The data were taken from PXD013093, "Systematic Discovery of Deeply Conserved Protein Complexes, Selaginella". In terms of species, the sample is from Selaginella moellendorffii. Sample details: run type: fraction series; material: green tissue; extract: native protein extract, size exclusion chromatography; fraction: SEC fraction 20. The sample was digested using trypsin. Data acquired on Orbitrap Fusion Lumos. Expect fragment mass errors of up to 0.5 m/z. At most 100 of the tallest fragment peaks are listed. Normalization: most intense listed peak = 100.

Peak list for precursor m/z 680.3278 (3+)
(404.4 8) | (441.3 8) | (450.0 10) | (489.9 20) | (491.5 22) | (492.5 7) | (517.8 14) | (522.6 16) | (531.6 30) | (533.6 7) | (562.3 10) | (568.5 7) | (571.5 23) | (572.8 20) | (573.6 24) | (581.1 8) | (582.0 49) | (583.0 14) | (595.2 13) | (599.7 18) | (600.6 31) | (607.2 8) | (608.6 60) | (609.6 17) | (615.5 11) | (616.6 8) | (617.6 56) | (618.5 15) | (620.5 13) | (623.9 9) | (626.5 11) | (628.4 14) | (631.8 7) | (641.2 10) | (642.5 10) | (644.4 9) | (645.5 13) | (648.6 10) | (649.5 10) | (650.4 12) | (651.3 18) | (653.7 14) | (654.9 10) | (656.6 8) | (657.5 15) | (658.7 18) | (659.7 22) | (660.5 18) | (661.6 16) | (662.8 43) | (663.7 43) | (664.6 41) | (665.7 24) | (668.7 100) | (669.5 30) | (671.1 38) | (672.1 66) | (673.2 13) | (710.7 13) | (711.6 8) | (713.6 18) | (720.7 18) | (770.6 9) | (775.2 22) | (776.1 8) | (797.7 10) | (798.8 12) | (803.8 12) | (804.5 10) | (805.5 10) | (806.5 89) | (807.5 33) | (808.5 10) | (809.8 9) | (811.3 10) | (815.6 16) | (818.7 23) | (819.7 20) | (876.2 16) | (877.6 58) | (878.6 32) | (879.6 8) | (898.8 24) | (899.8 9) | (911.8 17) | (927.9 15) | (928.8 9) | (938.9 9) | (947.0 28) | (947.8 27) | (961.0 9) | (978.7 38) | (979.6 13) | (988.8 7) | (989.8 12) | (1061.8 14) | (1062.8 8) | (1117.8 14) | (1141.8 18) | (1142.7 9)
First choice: ANSKAQLGQYTAEGESDAAK
Conf.: 0.99
PTMs: none
Elemental formula: C84H135N25O34
Calculated monoisotopic mass: 2037.9603 Da
Precursor mass error: +0.6 ppm
Fragment assignments:
* 806.5 = y8
* 608.6 = b12-H2O++
* 877.6 = y9
* 617.6 = b12++
* 582.0 = b11++
* 978.7 = y10
* 807.5 = y8 iso1
* 878.6 = y9 iso1
* 600.6 = b6
* 531.6 = b10++
* 898.8 = b9
* 571.5 = y11++
* 818.7 = b16++
* 775.2 = b15++
* 491.5 = y5
* 489.9 = y10++
* 713.6 = b7
* 720.7 = y14++
* 911.8 = b18++
* 876.2 = b17++
* 927.9 = y18++
* 1061.8 = b10
* 710.7 = b14++
* 979.6 = y10 iso1
* 620.5 = y6
* 450.0 = b9++
* 770.6 = b8
* 899.8 = b9 iso1
* 404.4 = y4
* 1062.8 = b10 iso1
* 492.5 = y5 iso1